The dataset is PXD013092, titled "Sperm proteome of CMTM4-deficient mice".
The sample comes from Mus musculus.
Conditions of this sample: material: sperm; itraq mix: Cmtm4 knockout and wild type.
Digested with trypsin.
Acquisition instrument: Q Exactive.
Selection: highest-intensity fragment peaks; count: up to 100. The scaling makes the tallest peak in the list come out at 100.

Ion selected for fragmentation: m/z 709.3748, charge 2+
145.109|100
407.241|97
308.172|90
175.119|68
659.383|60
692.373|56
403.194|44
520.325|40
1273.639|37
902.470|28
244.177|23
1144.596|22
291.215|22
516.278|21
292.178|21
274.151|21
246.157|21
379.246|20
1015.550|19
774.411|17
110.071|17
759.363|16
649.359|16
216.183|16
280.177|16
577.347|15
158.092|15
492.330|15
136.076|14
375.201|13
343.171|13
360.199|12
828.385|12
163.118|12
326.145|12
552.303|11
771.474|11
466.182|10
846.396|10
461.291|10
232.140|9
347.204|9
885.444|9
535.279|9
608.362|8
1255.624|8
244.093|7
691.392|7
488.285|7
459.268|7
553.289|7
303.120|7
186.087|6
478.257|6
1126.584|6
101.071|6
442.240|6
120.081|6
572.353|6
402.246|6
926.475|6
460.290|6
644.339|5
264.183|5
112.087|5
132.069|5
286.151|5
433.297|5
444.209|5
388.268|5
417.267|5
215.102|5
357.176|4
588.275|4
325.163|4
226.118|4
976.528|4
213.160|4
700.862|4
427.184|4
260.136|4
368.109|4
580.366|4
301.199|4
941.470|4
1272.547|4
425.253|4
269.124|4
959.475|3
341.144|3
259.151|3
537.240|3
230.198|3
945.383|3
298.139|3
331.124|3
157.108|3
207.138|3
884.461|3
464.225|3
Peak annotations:
175.119	y1+
360.199	y3+
459.268	y4+
572.353	y5+
659.383	y6+
774.411	y7+
902.470	y8+
1015.550	y9+
1144.596	y10+
274.151	b1+
403.194	b2+
516.278	b3+
644.339	b4+
759.363	b5+
846.396	b6+
959.475	b7+
157.108	y1-H2O+
158.092	y1-NH3+
286.151	y2-NH3+
343.171	y3-NH3+
442.240	y4-NH3+
884.461	y8-H2O+
885.444	y8-NH3+
1126.584	y10-H2O+
828.385	b6-H2O+
941.470	b7-H2O+
246.157	a1+
375.201	a2+
488.285	a3+
700.862	p-NH3++
331.124	internal QDS
357.176	internal IQD
444.209	internal IQDS
101.071	immonium Q
112.087	immonium R-NH3
145.109	intact tag
ID: [iTRAQ4plex]-EEIQDSLVGQR
Match confidence: 99%
Modifications: an iTRAQ 4-plex tag on the N-terminus; Chemical formula: C56[13C]3H100N17[15N]O22; Calculated monoisotopic mass: 1416.7331 Da; Error: +1.4 ppm; Bonds covered: 9 of 10; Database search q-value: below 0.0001; Protein match: Serine/threonine-protein kinase MARK2 (Mark2, Q05512); Location: 340-350; Organism: Mus musculus; Order not fixed by the main ion series: G9-Q10